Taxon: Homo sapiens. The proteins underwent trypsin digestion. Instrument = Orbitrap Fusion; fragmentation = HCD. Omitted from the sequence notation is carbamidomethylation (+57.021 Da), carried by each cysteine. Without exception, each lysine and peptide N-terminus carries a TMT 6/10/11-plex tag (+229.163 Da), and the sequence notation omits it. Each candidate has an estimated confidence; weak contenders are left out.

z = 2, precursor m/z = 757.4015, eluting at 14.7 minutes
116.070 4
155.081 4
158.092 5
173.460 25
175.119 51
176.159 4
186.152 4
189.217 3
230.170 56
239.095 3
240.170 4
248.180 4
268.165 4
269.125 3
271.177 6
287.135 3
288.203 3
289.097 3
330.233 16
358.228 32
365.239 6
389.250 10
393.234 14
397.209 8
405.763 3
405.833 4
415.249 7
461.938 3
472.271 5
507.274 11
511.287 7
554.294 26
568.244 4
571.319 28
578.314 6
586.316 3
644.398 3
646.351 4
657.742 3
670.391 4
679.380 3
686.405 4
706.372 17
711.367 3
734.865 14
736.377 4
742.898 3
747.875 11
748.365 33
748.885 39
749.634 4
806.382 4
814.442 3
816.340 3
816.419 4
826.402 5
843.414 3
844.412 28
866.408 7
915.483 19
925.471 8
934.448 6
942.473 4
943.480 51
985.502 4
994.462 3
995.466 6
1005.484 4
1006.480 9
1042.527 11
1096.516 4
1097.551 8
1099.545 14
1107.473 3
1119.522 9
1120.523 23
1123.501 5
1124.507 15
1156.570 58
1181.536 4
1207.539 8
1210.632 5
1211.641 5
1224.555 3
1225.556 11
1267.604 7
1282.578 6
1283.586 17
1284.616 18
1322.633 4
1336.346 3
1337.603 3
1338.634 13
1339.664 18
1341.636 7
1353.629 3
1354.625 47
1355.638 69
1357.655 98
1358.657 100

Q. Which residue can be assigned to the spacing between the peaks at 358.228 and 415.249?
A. Between the peaks lies a gap of 57.021, matching glycine (G), for which the residue mass is 57.021.

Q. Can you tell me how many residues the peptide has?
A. Number of residues: 15.

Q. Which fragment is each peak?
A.
y1 175.119
y5 571.319
y6 670.391
y8 814.442
y11 985.502
y12 1042.527
y13 1099.545
y14 1156.570
b1 358.228
b2 415.249
b3 472.271
b5 586.316
b9 844.412
b10 943.480
b12 1097.551
b13 1210.632
b14 1339.664
y1-NH3 158.092
y2-NH3 287.135
y5-NH3 554.294
b4-H2O 511.287
b9-H2O 826.402
b10-H2O 925.471
a1 330.233
a9 816.419
a10 915.483
parent-NH3++ 748.885
internal PGI 268.165
internal PGIE 397.209
cleaved tag 230.170
b13 isotope 1211.641

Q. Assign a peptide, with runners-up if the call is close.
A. {"QGGGGGGGSVPGIER": "99%"}
Likely interfering peptide: YNAQCQETIR [z=2] - y2 288.203, y3 389.250, b2 507.274, b3 578.314, y5 646.351, b4 706.372, y6 806.382, b6 994.462, y8 1005.484, y9 1119.522, b7 1123.501, b8 1224.555